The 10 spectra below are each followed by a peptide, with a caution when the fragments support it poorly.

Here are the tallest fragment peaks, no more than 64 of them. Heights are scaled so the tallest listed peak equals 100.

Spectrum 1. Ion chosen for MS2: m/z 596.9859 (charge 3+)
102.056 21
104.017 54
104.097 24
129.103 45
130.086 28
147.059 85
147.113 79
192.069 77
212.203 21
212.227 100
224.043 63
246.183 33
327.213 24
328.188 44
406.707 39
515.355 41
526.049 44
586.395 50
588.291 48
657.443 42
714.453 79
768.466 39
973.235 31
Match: EHIHAIEAC[+71.0371]GAAGLVVK, 90%
Taxon: Bacillus subtilis; Precursor neutral mass: 1787.936 Da
Labelled peaks: y1 = 147.113 | y2 = 246.183 | y5 = 515.355 | y6 = 586.395 | y8 = 714.453 | b5 = 588.291 | y1-H2O = 129.103 | y1-NH3 = 130.086 | b7-H2O^2 = 406.707 | a1 = 102.056

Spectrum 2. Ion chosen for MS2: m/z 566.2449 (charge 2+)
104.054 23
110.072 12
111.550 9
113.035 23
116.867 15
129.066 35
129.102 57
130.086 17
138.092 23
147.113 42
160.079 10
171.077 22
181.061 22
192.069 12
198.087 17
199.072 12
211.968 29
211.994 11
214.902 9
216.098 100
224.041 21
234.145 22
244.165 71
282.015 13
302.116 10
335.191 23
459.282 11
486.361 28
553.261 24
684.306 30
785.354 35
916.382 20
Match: TNMTMSMTSK, 99%
Mods: none; Calculated monoisotopic mass: 1130.4770 Da; Taxon: Bacillus subtilis; Precursor neutral mass: 1130.475 Da; Order not fixed by the main ion series: T1-N2, S6-M7
Labelled peaks: y1 = 147.113 | y2 = 234.145 | y3 = 335.191 | y5 = 553.261 | y6 = 684.306 | y7 = 785.354 | b2 = 216.098 | y1-H2O = 129.102 | y1-NH3 = 130.086 | b2-H2O = 198.087 | b2-NH3 = 199.072 | imm M = 104.054

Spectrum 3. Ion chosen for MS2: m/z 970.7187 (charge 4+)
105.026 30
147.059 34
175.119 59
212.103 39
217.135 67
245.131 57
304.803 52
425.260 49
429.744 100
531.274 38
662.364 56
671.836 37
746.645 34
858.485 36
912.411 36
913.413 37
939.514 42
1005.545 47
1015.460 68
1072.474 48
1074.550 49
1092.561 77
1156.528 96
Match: HLISPNLTESPFGGC[+71.0371]LLSENEEVSVMLNEEDHIR, 90%
Taxon: Bacillus subtilis; Precursor neutral mass: 3878.846 Da
Labelled peaks: y1 = 175.119 | y3 = 425.260 | y7 = 912.411 | y9 = 1156.528 | y11^2 = 671.836 | y17^2 = 1015.460 | b6 = 662.364 | b9 = 1005.545 | b10 = 1092.561 | b4-H2O^2 = 217.135 | b8-H2O = 858.485 | b8-H2O^2 = 429.744 | b10-H2O = 1074.550 | int(PN) = 212.103 | int(PF) = 245.131 | y7 M+1 = 913.413

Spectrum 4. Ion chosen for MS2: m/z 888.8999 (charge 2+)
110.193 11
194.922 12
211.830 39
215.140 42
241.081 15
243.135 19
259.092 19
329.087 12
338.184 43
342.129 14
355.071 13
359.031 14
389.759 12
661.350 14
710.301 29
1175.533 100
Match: IELAPETDEDVESC[+71.0371]R, 60%
Precursor neutral mass: 1775.785 Da
Labelled peaks: b2 = 243.135 | a2 = 215.140

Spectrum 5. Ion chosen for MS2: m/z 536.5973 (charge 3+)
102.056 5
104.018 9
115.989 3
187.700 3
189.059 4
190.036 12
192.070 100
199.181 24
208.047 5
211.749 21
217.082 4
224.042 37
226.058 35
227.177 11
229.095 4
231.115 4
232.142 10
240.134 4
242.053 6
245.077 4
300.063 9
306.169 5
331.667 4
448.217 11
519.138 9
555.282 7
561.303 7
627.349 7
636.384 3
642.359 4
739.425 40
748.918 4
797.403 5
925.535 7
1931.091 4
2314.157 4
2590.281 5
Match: RTFQEAGEQITDGR, 90%
Mods: none; Calculated monoisotopic mass: 1606.7699 Da; Taxon: Bacillus subtilis; Precursor neutral mass: 1606.770 Da; Order not fixed by the main ion series: R1-E5, A6-Q9, T11-D12, G13-R14
Labelled peaks: y2 = 232.142 | y4 = 448.217 | y5 = 561.303 | b5^2 = 331.667 | imm E = 102.056

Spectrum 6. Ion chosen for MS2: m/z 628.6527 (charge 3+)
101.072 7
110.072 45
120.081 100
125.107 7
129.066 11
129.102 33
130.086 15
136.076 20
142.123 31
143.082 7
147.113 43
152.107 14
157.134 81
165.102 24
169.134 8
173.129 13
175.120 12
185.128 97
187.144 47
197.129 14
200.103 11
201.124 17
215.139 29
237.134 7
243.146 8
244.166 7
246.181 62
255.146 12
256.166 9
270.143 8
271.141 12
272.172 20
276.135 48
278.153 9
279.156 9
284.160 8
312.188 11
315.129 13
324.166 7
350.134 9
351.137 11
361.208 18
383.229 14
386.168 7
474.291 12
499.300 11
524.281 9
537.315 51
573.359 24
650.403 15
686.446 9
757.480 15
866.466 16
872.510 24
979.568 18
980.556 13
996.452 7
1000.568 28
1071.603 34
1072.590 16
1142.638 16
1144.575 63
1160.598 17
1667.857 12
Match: IDGMAHVTGGGFIENIPR, 90%
Mods: none; Calculated monoisotopic mass: 1882.9360 Da; Taxon: Bacillus subtilis; Precursor neutral mass: 1882.936 Da; Order not fixed by the main ion series: I1-V7, T8-G11, F12-E14, N15-I16
Labelled peaks: y1 = 175.120 | y2 = 272.172 | y4 = 499.300 | y11 = 1160.598 | b11 = 996.452 | y2-NH3 = 255.146 | a2 = 201.124 | imm H = 110.072 | imm F = 120.081

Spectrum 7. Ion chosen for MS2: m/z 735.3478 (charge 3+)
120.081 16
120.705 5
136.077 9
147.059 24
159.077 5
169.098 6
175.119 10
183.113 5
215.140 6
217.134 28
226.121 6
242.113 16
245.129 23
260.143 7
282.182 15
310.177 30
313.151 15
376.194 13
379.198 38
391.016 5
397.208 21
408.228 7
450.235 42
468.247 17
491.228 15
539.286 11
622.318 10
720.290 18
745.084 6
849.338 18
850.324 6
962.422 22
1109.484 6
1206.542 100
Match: [-17.0265]-QVVSAATAC[+71.0371]IPFLENDDSNR, 90%
Taxon: Bacillus subtilis; Precursor neutral mass: 2203.022 Da
Labelled peaks: y1 = 175.119 | y3 = 376.194 | y4 = 491.228 | y6 = 720.290 | y7 = 849.338 | y8 = 962.422 | y9 = 1109.484 | y10 = 1206.542 | b3 = 310.177 | b4 = 397.208 | b5 = 468.247 | b6 = 539.286 | b4-H2O = 379.198 | b5-H2O = 450.235 | b7-H2O = 622.318 | a2 = 183.113 | a3 = 282.182 | int(SA) = 159.077 | int(PF-CO) = 217.134 | int(PF) = 245.129 | imm F = 120.081

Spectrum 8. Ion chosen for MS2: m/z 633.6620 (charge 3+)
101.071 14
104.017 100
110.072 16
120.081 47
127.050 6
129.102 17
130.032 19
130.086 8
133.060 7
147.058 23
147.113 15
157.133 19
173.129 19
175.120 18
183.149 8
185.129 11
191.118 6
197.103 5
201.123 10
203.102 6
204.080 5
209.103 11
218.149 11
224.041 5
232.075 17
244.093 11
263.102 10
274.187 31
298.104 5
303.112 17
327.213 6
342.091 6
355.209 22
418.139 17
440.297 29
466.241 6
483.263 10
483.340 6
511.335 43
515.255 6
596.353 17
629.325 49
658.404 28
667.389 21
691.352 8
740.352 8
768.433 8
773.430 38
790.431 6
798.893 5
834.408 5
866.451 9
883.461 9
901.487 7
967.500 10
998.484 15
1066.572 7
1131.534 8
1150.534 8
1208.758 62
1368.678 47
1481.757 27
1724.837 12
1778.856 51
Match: GRLIAFDQDDTALQHAK, 99%
Mods: none; Calculated monoisotopic mass: 1897.9646 Da; Taxon: Bacillus subtilis; Precursor neutral mass: 1897.964 Da; Order not fixed by the main ion series: G1-L3
Labelled peaks: y1 = 147.113 | y2 = 218.149 | y3 = 355.209 | y4 = 483.263 | y5 = 596.353 | y6 = 667.389 | y7 = 768.433 | y8 = 883.461 | y9 = 998.484 | b3 = 327.213 | b4 = 440.297 | b5 = 511.335 | b6 = 658.404 | b7 = 773.430 | b8 = 901.487 | b10 = 1131.534 | y1-H2O = 129.102 | y1-NH3 = 130.086 | y2-NH3 = 201.123 | y4-NH3 = 466.241 | b2-NH3 = 197.103 | a5 = 483.340 | imm Q = 101.071 | imm H = 110.072 | imm F = 120.081

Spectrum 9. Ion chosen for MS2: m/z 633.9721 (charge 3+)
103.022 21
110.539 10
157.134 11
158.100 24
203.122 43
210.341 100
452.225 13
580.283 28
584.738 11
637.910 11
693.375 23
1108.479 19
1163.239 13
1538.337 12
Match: MVYREGQEDVIQYNR, 90%
Mods: none; Calculated monoisotopic mass: 1898.8945 Da; Taxon: Bacillus subtilis; Precursor neutral mass: 1898.894 Da; Order not fixed by the main ion series: M1-D9, Y13-R15
Labelled peaks: y3 = 452.225 | y4 = 580.283 | y5 = 693.375 | b9 = 1108.479 | a2 = 203.122

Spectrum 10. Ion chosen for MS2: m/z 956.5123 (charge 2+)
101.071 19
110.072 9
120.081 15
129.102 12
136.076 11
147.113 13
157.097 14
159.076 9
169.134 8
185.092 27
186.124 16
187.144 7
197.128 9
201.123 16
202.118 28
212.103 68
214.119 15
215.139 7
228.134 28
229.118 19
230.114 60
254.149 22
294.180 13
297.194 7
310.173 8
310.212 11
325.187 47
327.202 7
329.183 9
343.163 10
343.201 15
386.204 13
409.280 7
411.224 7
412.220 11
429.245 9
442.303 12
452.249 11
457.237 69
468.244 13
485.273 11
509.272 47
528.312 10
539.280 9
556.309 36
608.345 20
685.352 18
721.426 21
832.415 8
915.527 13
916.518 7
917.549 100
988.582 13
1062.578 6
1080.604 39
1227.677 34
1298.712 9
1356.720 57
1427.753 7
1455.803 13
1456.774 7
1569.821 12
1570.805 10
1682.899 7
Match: TLNGDIQLKNVTFAYSK, 90%
Mods: none; Calculated monoisotopic mass: 1911.0102 Da; Precursor neutral mass: 1911.010 Da; Order not fixed by the main ion series: T1-L2, D5-I6, Q7-F13, A14-S16
Labelled peaks: y1 = 147.113 | y4 = 468.244 | y11 = 1298.712 | b2 = 215.139 | b3 = 329.183 | b4 = 386.204 | y1-H2O = 129.102 | b2-H2O = 197.128 | b13-NH3 = 1427.753 | a2 = 187.144 | imm Q = 101.071 | imm F = 120.081 | imm Y = 136.076

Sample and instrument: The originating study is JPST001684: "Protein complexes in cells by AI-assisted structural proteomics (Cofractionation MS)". Organism of origin: Bacillus subtilis subsp. subtilis str. 168. The digestion used trypsin. Tandem mass spectra were obtained on Q Exactive.